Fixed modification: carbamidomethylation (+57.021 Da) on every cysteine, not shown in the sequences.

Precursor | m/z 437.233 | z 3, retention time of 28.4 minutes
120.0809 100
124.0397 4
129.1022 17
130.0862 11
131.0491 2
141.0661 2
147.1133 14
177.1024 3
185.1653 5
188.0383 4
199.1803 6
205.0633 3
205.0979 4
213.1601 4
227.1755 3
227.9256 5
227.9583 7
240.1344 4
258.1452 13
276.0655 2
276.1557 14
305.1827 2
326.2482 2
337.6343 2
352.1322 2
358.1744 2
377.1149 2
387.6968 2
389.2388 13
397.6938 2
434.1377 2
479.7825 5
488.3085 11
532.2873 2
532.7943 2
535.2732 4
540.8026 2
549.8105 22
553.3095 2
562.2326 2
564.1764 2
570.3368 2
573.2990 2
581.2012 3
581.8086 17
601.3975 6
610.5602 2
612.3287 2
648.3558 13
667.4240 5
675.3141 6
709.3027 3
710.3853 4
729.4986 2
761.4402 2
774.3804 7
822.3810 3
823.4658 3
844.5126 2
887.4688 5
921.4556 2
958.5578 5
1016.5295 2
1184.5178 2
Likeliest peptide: FGM[Oxidation]NDKIVIEK
Confidence: 0.99
Theoretical neutral mass: 1308.6748 Da | Residues whose order the peaks leave open: none
Peaks accounted for:
120.0809 100 imm(F)
124.0397 4 unknown
129.1022 17 y1-18
130.0862 11 y1-17
131.0491 2 unknown
141.0661 2 unknown
147.1133 14 y1
177.1024 3 a2
185.1653 5 int IV-28
188.0383 4 unknown
199.1803 6 unknown
205.0633 3 int GM[Oxidation]
205.0979 4 b2
213.1601 4 int IV
227.1755 3 unknown
227.9256 5 unknown
227.9583 7 unknown
240.1344 4 unknown
258.1452 13 y2-18
276.0655 2 unknown
276.1557 14 y2
305.1827 2 unknown
326.2482 2 unknown
337.6343 2 unknown
352.1322 2 b3
358.1744 2 int NDK
377.1149 2 int M[Oxidation]ND
387.6968 2 unknown
389.2388 13 y3
397.6938 2 unknown
434.1377 2 int GM[Oxidation]ND
479.7825 5 y8(2+)
488.3085 11 y4
532.2873 2 unknown
532.7943 2 unknown
535.2732 4 unknown
540.8026 2 unknown
549.8105 22 y10-64(2+)
553.3095 2 y9(2+)
562.2326 2 unknown
564.1764 2 b5-17
570.3368 2 unknown
573.2990 2 y10-17(2+)
581.2012 3 b5
581.8086 17 y10(2+)
601.3975 6 y5
610.5602 2 unknown
612.3287 2 unknown
648.3558 13 unknown
667.4240 5 unknown
675.3141 6 unknown
709.3027 3 b6
710.3853 4 unknown
729.4986 2 y6
761.4402 2 unknown
774.3804 7 unknown
822.3810 3 b7
823.4658 3 unknown
844.5126 2 y7
887.4688 5 unknown
921.4556 2 b8
958.5578 5 y8
1016.5295 2 b9-18
1184.5178 2 unknown
Likely interfering peptide: LILTEASK, 2+, precursor 437.77. Ions: b2 = 227.1755; y3 = 305.1827; y5 = 535.2732; y6 = 648.3558; y7 = 761.4402

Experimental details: Species listed for the study: Mus musculus and Heterocephalus glaber. Protease: trypsin. Acquisition details: instrument Orbitrap Exploris 480, fragmentation HCD.